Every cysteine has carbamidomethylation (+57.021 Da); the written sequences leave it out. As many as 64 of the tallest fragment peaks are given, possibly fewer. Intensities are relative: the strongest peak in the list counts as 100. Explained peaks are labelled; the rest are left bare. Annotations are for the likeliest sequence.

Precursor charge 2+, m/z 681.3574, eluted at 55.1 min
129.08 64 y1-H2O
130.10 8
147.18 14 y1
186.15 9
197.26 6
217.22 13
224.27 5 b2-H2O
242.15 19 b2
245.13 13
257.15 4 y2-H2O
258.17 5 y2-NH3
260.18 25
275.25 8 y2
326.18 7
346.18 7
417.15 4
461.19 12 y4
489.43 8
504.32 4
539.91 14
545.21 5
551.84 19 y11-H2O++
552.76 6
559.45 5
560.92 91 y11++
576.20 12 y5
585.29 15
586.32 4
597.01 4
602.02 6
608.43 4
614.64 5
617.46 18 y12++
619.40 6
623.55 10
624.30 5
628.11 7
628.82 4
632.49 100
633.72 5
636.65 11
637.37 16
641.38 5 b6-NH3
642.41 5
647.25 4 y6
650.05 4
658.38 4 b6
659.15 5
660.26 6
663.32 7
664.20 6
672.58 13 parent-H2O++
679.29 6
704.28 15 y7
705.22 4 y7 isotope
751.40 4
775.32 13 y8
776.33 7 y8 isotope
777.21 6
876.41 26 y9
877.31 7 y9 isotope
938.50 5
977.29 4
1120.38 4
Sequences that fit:
- KLPFTAGAN(+0.98)GEQK - secure, 98%
Modifications: deamidation on N9; Mass error: +1.1 ppm; Bond coverage: 10 of 12; Neutral mass: 1360.700 Da; Order not fixed by the main ion series: P3-F4, G10-E11

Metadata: The digest was prepared with trypsin. The spectra were recorded with HCD fragmentation. Fragment masses are of low resolution, good to about 0.5 m/z.